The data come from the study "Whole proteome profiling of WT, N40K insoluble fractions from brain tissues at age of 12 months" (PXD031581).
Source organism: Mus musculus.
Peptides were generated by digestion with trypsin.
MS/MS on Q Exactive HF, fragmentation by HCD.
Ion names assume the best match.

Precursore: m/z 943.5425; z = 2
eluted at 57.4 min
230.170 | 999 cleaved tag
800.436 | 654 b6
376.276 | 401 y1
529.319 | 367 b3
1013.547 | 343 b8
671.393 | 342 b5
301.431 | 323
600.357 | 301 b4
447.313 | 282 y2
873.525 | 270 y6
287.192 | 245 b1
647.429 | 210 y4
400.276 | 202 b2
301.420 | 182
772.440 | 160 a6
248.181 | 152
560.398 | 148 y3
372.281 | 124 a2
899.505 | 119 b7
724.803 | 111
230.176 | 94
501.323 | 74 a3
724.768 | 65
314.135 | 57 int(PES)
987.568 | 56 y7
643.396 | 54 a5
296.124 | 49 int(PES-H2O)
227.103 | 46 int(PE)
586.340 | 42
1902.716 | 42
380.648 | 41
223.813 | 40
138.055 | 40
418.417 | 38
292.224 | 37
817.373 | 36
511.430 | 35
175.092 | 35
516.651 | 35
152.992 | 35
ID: [TMT6plex]-GLEAAEVNPESLAK[TMT6plex]
Conf.: 90%
Alternatives: n/a
Intensity explained: 80%
Bond coverage: 12 of 13
Source protein: Zinc finger ZZ-type and EF-hand domain-containing protein 1 (Zzef1, Q5SSH7)
Taxon: Mus musculus
Observed mass: 1885.070 Da
Order not shown by the fragments: P9-E10